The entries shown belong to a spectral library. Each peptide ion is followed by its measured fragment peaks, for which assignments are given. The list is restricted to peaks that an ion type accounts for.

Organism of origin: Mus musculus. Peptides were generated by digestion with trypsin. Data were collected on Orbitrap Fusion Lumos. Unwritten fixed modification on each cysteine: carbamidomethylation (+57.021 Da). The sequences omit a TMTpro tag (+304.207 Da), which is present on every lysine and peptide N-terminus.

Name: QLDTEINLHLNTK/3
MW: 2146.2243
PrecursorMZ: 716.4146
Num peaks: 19
110.071 73 H immonium
305.214 30 cleaved tag
433.273 28 b1
451.320 63 y1
458.779 8 y5^2
546.356 9 b2
552.368 15 y2
620.370 100 y8-NH3^2
661.384 27 b3
666.410 34 y3
744.421 13 b4-H2O
762.424 14 b4
779.494 26 y4
873.464 7 b5-H2O
891.474 72 b5
916.552 11 y5
1004.556 19 b6
1118.600 40 b7
1231.687 18 b8
Confidence: 0.99